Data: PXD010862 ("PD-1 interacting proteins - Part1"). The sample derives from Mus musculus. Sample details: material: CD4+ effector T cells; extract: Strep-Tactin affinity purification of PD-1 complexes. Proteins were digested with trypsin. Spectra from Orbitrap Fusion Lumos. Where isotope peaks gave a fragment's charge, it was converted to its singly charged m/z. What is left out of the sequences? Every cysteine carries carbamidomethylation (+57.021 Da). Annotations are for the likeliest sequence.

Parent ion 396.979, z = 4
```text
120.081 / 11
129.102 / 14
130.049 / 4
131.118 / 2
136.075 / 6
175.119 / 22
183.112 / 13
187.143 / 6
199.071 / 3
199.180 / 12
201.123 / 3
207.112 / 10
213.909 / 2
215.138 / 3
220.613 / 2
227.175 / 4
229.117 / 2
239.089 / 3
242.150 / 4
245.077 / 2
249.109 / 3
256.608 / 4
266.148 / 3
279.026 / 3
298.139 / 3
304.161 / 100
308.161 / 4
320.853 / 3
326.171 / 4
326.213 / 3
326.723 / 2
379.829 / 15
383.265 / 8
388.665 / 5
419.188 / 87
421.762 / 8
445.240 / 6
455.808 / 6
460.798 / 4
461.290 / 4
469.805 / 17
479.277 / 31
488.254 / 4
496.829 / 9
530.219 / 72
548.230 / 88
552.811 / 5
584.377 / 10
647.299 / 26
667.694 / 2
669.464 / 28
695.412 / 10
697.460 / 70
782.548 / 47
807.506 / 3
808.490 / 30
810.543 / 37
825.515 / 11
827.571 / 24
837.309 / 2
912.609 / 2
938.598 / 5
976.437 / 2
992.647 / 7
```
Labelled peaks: 175.119 y1+ +R | 304.161 y2+ +E | 419.188 y3+ +D | 548.230 y4+ +E | 647.299 y5+ +V | 584.377 b5+ | 697.460 b6+ +L | 810.543 b7+ +L | 938.598 b8+ +Q | 469.805 b8++ | 530.219 y4-H2O+ | 460.798 b8-H2O++ | 461.290 b8-NH3++ | 669.464 a6+ | 782.548 a7+ | 199.180 internal-LL-CO | 201.123 internal-VE-CO | 227.175 internal-LL | 229.117 internal-VE | 242.150 internal-LQ | 245.077 internal-ED
Peptide: KLKDVLLQVEDER
Match confidence: 0.99
PTMs: none
Calculated monoisotopic mass: 1583.8883 Da
Matched intensity: 68%
Cleavages seen: 8 of 12
From protein: Myosin-9 (Myh9, Q8VDD5)
Location: 1843-1855
Precursor neutral mass: 1583.887 Da
Order taken from the database: K1-V5